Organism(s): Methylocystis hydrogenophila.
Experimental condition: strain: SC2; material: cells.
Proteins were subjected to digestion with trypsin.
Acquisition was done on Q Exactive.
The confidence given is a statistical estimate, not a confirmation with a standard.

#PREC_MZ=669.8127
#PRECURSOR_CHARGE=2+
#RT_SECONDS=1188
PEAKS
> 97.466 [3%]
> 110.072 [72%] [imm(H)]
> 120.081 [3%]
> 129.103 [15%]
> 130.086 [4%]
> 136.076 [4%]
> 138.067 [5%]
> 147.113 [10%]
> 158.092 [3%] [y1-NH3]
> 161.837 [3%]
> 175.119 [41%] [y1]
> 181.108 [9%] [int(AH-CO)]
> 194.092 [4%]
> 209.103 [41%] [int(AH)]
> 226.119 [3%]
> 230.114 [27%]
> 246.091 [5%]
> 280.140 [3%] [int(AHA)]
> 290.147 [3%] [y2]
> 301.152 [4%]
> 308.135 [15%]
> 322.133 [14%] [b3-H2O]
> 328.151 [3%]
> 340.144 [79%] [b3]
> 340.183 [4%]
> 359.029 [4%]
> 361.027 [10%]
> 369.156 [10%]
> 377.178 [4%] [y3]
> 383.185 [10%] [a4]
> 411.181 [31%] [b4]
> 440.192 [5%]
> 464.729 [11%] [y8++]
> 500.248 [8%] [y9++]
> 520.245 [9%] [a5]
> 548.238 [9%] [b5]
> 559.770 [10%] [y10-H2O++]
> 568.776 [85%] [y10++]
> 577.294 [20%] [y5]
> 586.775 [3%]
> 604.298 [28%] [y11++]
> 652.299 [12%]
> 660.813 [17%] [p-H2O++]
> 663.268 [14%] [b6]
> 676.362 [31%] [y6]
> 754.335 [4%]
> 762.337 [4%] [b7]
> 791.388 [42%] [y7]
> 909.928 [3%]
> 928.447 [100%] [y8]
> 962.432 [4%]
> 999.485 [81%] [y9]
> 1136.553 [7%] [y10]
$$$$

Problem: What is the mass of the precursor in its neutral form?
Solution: 1337.611 Da; that is (m/z − 1.00728) times 2.

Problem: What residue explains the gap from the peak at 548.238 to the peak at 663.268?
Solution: Difference 115.030, in line with aspartate (D) (residue mass 115.027).

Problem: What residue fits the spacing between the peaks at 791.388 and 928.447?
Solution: The spacing of 137.059 matches histidine (H), whose residue mass is 137.059.

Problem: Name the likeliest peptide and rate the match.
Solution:
1. MAHAHDVSLSDR [99%]

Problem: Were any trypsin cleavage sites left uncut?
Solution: None were missed.